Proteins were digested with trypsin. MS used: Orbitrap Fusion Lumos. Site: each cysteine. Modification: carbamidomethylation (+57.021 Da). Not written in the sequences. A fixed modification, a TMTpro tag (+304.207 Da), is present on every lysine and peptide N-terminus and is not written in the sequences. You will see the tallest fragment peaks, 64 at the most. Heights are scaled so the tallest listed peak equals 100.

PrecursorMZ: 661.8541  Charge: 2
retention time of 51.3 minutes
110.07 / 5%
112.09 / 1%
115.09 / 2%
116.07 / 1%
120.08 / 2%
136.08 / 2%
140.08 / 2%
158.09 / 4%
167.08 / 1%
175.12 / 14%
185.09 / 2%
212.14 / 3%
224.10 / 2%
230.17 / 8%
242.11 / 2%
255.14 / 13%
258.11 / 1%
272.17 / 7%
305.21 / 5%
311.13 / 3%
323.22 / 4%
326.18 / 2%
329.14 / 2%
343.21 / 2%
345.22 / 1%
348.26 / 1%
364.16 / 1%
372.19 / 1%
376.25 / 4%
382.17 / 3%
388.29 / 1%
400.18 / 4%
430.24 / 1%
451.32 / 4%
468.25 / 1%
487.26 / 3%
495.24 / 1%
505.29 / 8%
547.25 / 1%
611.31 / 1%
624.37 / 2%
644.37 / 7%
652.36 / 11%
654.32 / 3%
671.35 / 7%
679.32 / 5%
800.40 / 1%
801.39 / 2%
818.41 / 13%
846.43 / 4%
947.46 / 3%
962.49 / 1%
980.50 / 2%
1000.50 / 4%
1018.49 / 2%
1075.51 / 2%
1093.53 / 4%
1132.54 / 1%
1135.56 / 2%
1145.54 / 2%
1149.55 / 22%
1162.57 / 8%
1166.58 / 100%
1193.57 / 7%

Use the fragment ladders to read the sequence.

The precursor at m/z 661.8541 with charge 2+ has a neutral mass of 1321.694 Da.

Beginning at water plus a proton (19.018), read the y ions from the C-terminus:
y1 175.12: +156.10 = R
y2 272.17: +97.05 = P
y3 343.21: +71.04 = A
y4 430.24: +87.03 = S
y5 487.26: +57.02 = G
y7 671.35: +184.09 = a gap that fits P + S (order open)
y8 818.41: +147.06 = F
y9 947.46: +129.05 = E
Delta (MH+ - last y): 375.24 = A with the terminal +304.21

b ladder as read from the N-terminus, with a proton (1.007) as the base:
b1 376.25: +375.24 = A with the terminal +304.21
b2 505.29: +129.04 = E
b3 652.36: +147.07 = F
b? 980.50: +328.14 = an unresolved gap
(MH+ - H2O) less the final b ion: 324.19 = an unresolved gap

The steps fix AEF<184.09>GSAPR, where a mass stands for residues that they leave open.

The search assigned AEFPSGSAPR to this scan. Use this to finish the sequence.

Gap 184.09 -> PS (184.085)
Its calculated mass is 1321.695 Da, and the precursor gives 1321.694.

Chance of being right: 0.99
Fragment ions:
* 175.12 = y1
* 272.17 = y2
* 343.21 = y3
* 430.24 = y4
* 487.26 = y5
* 671.35 = y7
* 818.41 = y8
* 947.46 = y9
* 376.25 = b1
* 505.29 = b2
* 652.36 = b3
* 980.50 = b7
* 158.09 = y1-17
* 255.14 = y2-17
* 326.18 = y3-17
* 654.32 = y7-17
* 800.40 = y8-18
* 801.39 = y8-17
* 962.49 = b7-18
* 348.26 = a1
* 624.37 = a3
* 224.10 = int(PSG-18)
* 242.11 = int(PSG)
* 329.14 = int(PSGS)
* 400.18 = int(PSGSA)
* 112.09 = immonium R-17
* 120.08 = immonium F
* 305.21 = intact tag